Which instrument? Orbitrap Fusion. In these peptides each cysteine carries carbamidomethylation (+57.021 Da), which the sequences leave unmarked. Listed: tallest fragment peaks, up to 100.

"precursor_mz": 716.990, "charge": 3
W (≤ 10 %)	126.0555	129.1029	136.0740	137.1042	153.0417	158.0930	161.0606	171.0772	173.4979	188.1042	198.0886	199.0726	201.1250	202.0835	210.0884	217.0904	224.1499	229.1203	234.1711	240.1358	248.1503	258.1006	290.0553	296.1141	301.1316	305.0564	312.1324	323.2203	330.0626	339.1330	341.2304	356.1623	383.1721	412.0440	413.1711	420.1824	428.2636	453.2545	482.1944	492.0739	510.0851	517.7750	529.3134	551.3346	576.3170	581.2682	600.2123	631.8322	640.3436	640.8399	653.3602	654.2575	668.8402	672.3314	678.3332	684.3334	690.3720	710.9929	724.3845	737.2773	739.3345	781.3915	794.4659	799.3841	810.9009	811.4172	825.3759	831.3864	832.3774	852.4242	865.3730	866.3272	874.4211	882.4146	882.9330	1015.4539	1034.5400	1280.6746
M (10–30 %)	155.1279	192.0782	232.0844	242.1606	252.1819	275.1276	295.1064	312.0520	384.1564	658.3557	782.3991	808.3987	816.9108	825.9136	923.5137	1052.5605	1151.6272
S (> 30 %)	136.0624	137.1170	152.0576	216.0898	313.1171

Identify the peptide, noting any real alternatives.
1. QSNASS(+79.97)DVEVEEK(+8.01)ETSVSK(+8.01) - 95%

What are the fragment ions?
y1 155.1279
y2 242.1606
y3 341.2304
y4 428.2636
y5 529.3134
y6 658.3557
y7 794.4659
y8 923.5137
y9 1052.5605
y10 1151.6272
y10++ 576.3170
y11 1280.6746
y11++ 640.8399
y12++ 690.3720
y14++ 831.3864
y1-H2O 137.1170
y2-H2O 224.1499
y3-H2O 323.2203
y6-H2O 640.3436
y8-H2O++ 453.2545
y9-H2O 1034.5400
y9-H2O++ 517.7750
y11-H2O++ 631.8322
y14-H3PO4++ 782.3991
y15-H3PO4++ 825.9136
b2-H2O 198.0886
b2-NH3 199.0726
b3-H2O 312.1324
b3-NH3 313.1171
b4-H2O 383.1721
b4-NH3 384.1564
a2 188.1042
prec-H3PO4+++ 684.3334
prec-H2O+++ 710.9929

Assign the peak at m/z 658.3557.
m/z 658.3557 is labelled y6, which refers to the last 6 residues (ETSVSK), charge 1+.